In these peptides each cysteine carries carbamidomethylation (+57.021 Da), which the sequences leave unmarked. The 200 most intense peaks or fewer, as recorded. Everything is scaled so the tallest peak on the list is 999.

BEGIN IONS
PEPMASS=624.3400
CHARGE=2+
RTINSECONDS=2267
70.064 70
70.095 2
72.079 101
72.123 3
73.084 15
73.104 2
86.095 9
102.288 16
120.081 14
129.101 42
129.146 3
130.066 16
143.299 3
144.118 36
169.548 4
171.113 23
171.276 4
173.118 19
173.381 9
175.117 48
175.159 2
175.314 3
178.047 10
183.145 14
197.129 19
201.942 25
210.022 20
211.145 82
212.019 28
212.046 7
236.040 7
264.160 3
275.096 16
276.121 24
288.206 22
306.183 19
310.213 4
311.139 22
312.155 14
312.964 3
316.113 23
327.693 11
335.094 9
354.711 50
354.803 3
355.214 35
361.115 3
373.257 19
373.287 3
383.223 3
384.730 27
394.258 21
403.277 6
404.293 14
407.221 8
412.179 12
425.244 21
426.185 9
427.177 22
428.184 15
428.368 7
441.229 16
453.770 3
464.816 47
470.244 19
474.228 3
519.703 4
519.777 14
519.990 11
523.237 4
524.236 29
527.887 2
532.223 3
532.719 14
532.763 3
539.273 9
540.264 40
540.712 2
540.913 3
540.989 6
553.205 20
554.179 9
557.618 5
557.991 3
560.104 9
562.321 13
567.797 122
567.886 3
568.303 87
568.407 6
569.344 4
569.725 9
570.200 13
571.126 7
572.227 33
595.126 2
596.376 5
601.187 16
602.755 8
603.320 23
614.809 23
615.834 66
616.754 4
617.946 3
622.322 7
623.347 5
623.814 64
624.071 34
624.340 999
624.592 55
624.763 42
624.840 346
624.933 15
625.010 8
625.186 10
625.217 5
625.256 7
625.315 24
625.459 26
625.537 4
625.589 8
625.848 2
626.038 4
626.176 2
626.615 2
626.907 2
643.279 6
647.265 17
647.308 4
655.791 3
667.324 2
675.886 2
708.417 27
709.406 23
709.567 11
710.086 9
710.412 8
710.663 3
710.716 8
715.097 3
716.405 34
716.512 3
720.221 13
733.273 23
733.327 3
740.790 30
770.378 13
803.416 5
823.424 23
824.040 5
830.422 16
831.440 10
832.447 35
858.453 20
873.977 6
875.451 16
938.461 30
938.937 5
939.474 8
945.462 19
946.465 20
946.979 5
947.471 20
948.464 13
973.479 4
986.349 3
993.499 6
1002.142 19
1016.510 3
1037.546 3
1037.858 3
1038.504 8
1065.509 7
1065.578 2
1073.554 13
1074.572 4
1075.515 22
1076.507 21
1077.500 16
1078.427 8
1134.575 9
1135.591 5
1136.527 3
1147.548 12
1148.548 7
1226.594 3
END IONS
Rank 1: LPVDDPHTVVR (0.99)
Mods: none; Formula: C55H90N16O17; Calculated monoisotopic mass: 1246.6670 Da; Error: -1.2 ppm; Species: Haloferax mediterranei; Precursor neutral mass: 1246.665 Da; Order not shown by the fragments: H7-T8
Fragment annotation: 175.117 y1+ +R; 373.257 y3+ +VV; 306.183 y5++ +HT; 708.417 y6+ +P; 354.711 y6++; 823.424 y7+ +D; 938.461 y8+ +D; 1037.546 y9+ +V; 1134.575 y10+ +P; 567.797 y10++; 211.145 b2+ +LP; 310.213 b3+ +V; 425.244 b4+ +D; 540.264 b5+ +D; 1073.554 b10+; 407.221 b4-H2O+; 615.834 prec-NH3++; 624.340 prec++; 312.155 int(PVD); 427.177 int(PVDD); 524.236 int(PVDDP); 70.064 Imm-P; 72.079 Imm-V; 86.095 Imm-L/I; 73.084 Imm-V isotope; 355.214 y6++ isotope; 568.303 y10++ isotope; 624.840 prec++ isotope

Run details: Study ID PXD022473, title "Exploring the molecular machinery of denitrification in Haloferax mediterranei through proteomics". The biological material was derived from Haloferax mediterranei ATCC 33500. The sample: strain: R-4 (ATCC 33500); material: membrane fraction (detergent micelles); genotype: wild type; treatment: anaerobic with 50 mM nitrate (denitrifying); time: 6 days anaerobic incubation; medium: 20% salt water with 0.5% yeast extract; extract: Triton X-100 solubilised membrane proteins; method: reversed-phase peptide LC, positive ESI QTOF, Auto MS/MS. Proteins were proteolysed with trypsin. Ion dissociation was performed by CID.